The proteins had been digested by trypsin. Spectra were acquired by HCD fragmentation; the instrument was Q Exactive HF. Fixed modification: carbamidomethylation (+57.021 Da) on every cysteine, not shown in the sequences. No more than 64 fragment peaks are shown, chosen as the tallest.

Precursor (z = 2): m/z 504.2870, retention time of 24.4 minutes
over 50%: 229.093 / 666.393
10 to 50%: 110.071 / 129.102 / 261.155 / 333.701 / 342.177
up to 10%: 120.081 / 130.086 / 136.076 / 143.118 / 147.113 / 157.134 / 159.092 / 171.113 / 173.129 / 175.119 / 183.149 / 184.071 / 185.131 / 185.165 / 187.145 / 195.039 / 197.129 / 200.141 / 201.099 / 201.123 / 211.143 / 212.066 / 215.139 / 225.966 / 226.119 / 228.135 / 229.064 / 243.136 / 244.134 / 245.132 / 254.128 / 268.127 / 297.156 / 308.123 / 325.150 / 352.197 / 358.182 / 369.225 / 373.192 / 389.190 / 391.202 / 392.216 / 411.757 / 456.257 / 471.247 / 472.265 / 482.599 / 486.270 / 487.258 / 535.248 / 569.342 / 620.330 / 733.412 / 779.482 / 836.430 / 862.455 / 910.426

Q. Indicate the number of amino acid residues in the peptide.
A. The peptide has 9 residues.

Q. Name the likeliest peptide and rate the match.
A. NNLPISPPR
Estimated confidence: secure
Alternatives: none close

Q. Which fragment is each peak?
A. int(IS-CO) 173.129, y1 175.119, int(LP-CO) 183.149, int(NL-CO) 200.141, a2 201.099, int(IS) 201.123, int(LP) 211.143, b2-NH3 212.066, int(NL) 228.135, b2 229.093, b3-NH3 325.150, y6++ 333.701, b3 342.177, y3-NH3 352.197, y3 369.225, y4 456.257, y5 569.342, y6 666.393, y7 779.482
Probably co-isolated: HLM[+15.9949]HLELDITGSK (3+), giving y1 147.113, y4 392.216, b4 535.248, y7 733.412, y8 862.455